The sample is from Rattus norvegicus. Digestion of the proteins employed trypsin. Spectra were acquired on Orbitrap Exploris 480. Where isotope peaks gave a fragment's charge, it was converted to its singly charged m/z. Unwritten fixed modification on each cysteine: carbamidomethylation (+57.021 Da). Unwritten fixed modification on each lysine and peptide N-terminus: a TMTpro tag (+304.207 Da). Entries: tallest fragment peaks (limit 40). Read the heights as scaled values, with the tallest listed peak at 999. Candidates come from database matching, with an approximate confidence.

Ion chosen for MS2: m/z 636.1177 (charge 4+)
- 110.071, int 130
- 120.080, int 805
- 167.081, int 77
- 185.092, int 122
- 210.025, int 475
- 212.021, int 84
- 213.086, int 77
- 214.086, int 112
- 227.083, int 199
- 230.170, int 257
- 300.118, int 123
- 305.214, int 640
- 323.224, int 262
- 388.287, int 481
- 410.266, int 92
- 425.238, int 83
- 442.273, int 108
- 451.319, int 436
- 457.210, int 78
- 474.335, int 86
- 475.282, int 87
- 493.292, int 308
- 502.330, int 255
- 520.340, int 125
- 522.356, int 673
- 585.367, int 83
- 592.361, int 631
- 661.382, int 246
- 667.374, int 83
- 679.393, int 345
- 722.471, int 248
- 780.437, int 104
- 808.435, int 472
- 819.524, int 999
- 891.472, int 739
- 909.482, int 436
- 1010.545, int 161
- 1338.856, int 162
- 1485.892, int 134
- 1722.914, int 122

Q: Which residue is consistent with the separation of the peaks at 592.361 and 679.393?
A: That is a gap of 87.032, so it matches serine (S) (residue mass 87.032).

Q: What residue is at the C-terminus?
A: The residue is lysine (K).

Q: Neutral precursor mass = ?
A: It comes to 2540.442 Da, via (m/z − 1.00728) × 4.

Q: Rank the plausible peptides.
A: STVSETFM(ox)SKPSIAK (confidence 99%)

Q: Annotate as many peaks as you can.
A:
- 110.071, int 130 [unknown]
- 120.080, int 805 [immonium F]
- 167.081, int 77 [internal PS-H2O]
- 185.092, int 122 [internal PS]
- 210.025, int 475 [unknown]
- 212.021, int 84 [unknown]
- 213.086, int 77 [unknown]
- 214.086, int 112 [unknown]
- 227.083, int 199 [unknown]
- 230.170, int 257 [unknown]
- 300.118, int 123 [unknown]
- 305.214, int 640 [whole tag]
- 323.224, int 262 [unknown]
- 388.287, int 481 [unknown]
- 410.266, int 92 [y5^2]
- 425.238, int 83 [unknown]
- 442.273, int 108 [unknown]
- 451.319, int 436 [y1]
- 457.210, int 78 [unknown]
- 474.335, int 86 [unknown]
- 475.282, int 87 [b2-H2O]
- 493.292, int 308 [b2]
- 502.330, int 255 [internal SK-H2O]
- 520.340, int 125 [internal SK]
- 522.356, int 673 [y2]
- 585.367, int 83 [unknown]
- 592.361, int 631 [b3]
- 661.382, int 246 [b4-H2O]
- 667.374, int 83 [internal M(ox)SK]
- 679.393, int 345 [b4]
- 722.471, int 248 [y4]
- 780.437, int 104 [a5]
- 808.435, int 472 [b5]
- 819.524, int 999 [y5]
- 891.472, int 739 [b6-H2O]
- 909.482, int 436 [b6]
- 1010.545, int 161 [b13^2]
- 1338.856, int 162 [y7]
- 1485.892, int 134 [y8]
- 1722.914, int 122 [b10]

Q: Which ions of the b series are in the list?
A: b2, b3, b4, b5, b6, b10 and b13.

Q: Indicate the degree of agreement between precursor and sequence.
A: The error is +3.0 ppm relative to the theoretical m/z of 636.1158.